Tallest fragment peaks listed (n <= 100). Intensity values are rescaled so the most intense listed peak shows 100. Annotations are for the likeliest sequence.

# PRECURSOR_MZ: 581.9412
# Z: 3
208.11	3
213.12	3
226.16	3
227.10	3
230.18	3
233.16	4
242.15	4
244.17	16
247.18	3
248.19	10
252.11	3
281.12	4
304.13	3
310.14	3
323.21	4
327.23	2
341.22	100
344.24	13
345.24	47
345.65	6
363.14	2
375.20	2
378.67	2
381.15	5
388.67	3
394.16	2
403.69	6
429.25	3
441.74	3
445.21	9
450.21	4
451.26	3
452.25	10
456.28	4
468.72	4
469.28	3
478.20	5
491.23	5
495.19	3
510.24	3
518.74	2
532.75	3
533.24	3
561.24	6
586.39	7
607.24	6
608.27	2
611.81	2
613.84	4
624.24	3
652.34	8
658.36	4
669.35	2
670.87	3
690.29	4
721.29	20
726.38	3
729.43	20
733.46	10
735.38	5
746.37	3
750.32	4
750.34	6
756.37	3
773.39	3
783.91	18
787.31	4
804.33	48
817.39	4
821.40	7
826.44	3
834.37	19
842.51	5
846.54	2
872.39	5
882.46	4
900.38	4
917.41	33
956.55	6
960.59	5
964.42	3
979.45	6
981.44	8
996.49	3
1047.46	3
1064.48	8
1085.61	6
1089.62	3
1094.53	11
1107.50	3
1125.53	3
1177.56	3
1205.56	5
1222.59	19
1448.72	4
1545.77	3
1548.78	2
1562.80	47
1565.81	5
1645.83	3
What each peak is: 244.17 -> y2, 341.22 -> y3, 469.28 -> y4, 729.43 -> y6, 842.51 -> y7, 956.55 -> y8, 1085.61 -> y9, 1562.80 -> y13, 226.16 -> y2-H2O, 323.21 -> y3-H2O, 451.26 -> y4-H2O, 452.25 -> y4-NH3, 1448.72 -> y12-NH3, 1545.77 -> y13-NH3, 773.39 -> y13-NH3^2, 310.14 -> b3-H3PO4, 561.24 -> b5-H3PO4, 281.12 -> b5-H3PO4^2, 690.29 -> b6-H3PO4, 345.65 -> b6-H3PO4^2, 804.33 -> b7-H3PO4, 917.41 -> b8-H3PO4, 1064.48 -> b9-H3PO4, 1177.56 -> b10-H3PO4, 227.10 -> internal PE, 242.15 -> internal LQ, 252.11 -> internal NH, 363.14 -> internal ENH-H2O, 375.20 -> internal NLF, 381.15 -> internal ENH, 478.20 -> internal PENH, 495.19 -> internal NHEN, 607.24 -> internal PENHE, 721.29 -> internal PENHEN
Interpretation: T(+79.97)PENHENLFLQPPK, firm
Modified residues: phosphorylation on T1
Molecular formula: C75H115N20O26P
Calculated monoisotopic mass: 1742.8029 Da
Precursor error: -0.6 ppm
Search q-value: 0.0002
Species: Homo sapiens
Stretches of unproven order: P2-H5, F9-L10, P13-K14

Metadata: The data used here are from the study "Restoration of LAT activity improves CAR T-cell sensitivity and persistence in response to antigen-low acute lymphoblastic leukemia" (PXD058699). The biological source of the sample is Homo sapiens. The study asks why CD22BBz CAR T-cells respond poorly to antigen-low leukemia, using SILAC phosphoproteomics. CD22BBz CAR Jurkat cells were co-incubated for 15 minutes with NALM6 cells expressing wild-type or low CD22. Heavy and light CAR-Jurkat cells were mixed per replicate, with label-flip in two of four replicates. Digestion was done with trypsin. The instrument in this experiment was Q Exactive HF-X. Fragment m/z values are singly charged equivalents where a charge could be assigned, and as recorded otherwise.